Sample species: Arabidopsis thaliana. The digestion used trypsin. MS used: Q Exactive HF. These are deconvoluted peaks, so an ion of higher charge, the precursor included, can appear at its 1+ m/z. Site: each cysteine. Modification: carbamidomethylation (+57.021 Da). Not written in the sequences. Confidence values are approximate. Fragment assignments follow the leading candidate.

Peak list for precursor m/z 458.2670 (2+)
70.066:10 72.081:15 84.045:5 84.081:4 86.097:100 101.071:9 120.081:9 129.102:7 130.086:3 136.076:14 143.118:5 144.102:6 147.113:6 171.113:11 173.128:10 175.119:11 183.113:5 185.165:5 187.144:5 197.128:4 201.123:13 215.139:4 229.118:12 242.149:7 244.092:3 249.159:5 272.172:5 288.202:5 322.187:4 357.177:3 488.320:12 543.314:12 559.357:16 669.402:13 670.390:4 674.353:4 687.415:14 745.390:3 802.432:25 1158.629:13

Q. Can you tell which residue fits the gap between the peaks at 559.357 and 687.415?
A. They sit 128.058 apart, and that matches glutamine (Q) (residue mass 128.059).

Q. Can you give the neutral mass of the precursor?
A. M = (m/z − 1.00728) × 2 = 914.519 Da.

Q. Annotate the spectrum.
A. 175.12 [y1 +R]; 288.20 [y2 +L]; 488.32 [y4 +SL]; 559.36 [y5 +A]; 687.42 [y6 +Q]; 229.12 [b2 +ID]; 357.18 [b3 +Q]; 669.40 [y6-H2O]; 670.39 [y6-NH3]; 201.12 [a2]; 244.09 [internal DQ]; 84.05 [immonium Q-NH3]; 86.10 [immonium L/I]; 101.07 [immonium Q]

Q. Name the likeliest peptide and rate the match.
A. IDQASLLR
Estimated confidence: 0.99
Lower-ranked matches: none found